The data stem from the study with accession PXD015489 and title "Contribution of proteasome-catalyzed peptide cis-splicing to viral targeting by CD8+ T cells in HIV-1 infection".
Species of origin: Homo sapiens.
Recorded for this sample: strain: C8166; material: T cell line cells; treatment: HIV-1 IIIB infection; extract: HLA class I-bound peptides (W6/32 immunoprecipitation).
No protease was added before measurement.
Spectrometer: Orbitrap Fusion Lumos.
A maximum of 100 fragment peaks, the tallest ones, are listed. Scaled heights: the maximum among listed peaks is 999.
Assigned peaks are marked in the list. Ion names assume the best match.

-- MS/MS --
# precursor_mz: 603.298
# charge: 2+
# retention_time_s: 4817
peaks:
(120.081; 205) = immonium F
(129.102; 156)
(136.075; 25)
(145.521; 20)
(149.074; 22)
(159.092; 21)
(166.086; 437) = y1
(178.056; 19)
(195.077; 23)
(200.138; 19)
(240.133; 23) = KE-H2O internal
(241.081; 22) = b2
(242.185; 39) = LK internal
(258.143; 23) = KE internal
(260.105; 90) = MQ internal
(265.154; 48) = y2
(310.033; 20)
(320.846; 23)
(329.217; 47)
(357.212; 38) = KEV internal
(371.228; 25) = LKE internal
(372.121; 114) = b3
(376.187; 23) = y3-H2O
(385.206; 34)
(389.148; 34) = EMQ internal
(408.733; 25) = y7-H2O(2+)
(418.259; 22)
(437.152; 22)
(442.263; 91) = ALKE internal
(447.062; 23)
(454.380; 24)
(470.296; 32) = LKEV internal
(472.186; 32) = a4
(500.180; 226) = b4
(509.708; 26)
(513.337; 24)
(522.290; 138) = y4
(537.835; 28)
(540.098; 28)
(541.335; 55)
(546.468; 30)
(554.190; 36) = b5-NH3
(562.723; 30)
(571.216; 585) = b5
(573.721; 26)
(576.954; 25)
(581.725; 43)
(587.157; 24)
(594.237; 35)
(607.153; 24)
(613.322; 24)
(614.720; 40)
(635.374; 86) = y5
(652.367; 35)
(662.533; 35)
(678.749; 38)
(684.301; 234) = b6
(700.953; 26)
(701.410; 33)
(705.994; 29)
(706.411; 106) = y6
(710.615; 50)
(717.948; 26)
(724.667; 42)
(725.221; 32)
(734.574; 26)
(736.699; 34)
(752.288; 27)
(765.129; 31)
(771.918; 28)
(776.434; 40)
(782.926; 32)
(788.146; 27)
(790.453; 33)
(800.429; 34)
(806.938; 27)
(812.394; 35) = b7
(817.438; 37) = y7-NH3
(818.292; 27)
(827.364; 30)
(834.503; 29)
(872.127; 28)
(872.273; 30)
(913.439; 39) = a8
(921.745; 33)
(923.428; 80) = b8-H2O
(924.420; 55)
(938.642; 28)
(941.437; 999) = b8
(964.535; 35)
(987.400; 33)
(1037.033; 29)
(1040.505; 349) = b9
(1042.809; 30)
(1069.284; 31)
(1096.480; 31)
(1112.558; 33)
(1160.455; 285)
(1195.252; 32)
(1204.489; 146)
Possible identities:
1. (pyro)-QEMQALKEVF (prob. 0.99)
PTMs: cyclisation to pyroglutamate on the N-terminus; Elemental formula: C54H84N12O17S; Bonds covered: 8 of 9; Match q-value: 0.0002; Neutral mass: 1204.581 Da